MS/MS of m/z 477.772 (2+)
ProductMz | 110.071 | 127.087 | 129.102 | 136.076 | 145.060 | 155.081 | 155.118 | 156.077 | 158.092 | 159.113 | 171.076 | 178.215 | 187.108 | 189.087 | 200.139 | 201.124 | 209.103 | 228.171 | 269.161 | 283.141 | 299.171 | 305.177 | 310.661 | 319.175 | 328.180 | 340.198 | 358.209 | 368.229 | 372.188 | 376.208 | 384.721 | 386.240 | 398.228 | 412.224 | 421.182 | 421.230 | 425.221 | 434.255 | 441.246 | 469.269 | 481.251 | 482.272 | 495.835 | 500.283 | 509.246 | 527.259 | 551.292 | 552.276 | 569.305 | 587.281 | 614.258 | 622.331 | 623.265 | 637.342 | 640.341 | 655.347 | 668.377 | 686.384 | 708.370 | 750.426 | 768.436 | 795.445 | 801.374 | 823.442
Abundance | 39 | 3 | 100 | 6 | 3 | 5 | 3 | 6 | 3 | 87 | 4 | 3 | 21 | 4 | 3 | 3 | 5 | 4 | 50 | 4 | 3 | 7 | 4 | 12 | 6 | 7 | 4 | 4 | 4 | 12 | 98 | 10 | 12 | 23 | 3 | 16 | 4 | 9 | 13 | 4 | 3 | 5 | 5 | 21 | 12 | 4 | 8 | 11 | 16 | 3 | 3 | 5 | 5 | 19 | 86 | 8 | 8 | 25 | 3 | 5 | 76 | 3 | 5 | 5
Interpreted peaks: 269.161 y2+ | 340.198 y3+ | 441.246 y4+ | 569.305 y5+ | 640.341 y6+ | 768.436 y7+ | 384.721 y7++ | 434.255 y8++ | 187.108 b2+ | 386.240 b4+ | 686.384 b7+ | 823.442 b8+ | 412.224 b8++ | 551.292 y5-H2O+ | 552.276 y5-NH3+ | 622.331 y6-H2O+ | 750.426 y7-H2O+ | 376.208 y7-NH3++ | 368.229 b4-H2O+ | 299.171 b6-H2O++ | 668.377 b7-H2O+ | 159.113 a2+ | 795.445 a8+ | 200.139 KA internal | 209.103 AH internal | 228.171 VK internal | 372.188 AQTA internal | 110.071 H immonium
Possible peptides: {"SVKAQTAHI": "99%"}
Mods: none
Calculated mass: 953.5294 Da
Intensity explained: 67%
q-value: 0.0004
From protein: Carbamoyl-phosphate synthase [ammonia], mitochondrial (CPS1, P31327)
Residues: 40-48
Precursor neutral mass: 953.529 Da

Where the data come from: The biological material was derived from Homo sapiens. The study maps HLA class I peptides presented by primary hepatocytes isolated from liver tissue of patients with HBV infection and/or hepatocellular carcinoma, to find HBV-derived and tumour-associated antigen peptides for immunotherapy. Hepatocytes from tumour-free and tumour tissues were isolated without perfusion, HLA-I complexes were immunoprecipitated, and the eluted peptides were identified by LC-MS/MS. Sample details: extract: HLA-I bound peptides (immunoprecipitation). The peptides were measured without protease digestion. Fragment spectra were generated by HCD and measured on Orbitrap Fusion Lumos.